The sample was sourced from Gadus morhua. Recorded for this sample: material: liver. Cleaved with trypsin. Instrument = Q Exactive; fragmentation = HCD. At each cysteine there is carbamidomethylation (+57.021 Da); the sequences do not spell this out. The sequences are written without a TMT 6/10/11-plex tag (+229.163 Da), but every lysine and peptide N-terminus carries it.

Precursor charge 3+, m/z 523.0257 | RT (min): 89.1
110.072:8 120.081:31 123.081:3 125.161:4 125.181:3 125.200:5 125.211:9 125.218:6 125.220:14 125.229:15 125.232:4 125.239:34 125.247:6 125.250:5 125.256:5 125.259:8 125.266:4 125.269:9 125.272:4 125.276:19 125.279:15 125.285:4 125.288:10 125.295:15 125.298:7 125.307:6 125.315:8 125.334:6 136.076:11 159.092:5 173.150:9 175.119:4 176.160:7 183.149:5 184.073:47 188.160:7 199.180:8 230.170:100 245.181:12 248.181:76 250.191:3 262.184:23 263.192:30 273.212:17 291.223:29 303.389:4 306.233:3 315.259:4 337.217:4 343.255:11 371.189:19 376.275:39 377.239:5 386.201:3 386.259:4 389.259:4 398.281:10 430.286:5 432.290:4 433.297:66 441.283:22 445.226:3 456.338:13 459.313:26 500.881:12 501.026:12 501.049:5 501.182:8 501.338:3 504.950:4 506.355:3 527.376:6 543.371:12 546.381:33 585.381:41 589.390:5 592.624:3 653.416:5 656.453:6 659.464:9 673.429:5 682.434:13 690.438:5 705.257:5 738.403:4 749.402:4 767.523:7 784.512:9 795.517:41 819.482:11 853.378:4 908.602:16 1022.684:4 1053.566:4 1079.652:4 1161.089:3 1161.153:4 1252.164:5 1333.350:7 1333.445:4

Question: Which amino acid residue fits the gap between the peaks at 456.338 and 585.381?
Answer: Difference 129.043, in line with glutamate (E) (residue mass 129.043).

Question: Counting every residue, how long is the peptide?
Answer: The peptide is 10 residues long.

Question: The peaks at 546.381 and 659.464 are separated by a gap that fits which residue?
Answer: Between the peaks lies a gap of 113.083, matching leucine or isoleucine (L/I), for which the residue mass is 113.084.

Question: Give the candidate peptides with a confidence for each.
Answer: LLEPLLLLGK
Estimated probability: 0.99

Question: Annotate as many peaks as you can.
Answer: 230.170 intact tag; 315.259 a1; 343.255 b1; 376.275 y1; 433.297 y2; 456.338 b2; 546.381 y3; 585.381 b3; 659.464 y4; 682.434 b4; 767.523 a5; 795.517 b5; 908.602 b6

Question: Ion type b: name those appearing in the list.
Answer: b1, b2, b3, b4, b5 and b6.

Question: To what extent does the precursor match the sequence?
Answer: The theoretical m/z is 523.0248, which gives an error of +1.7 ppm.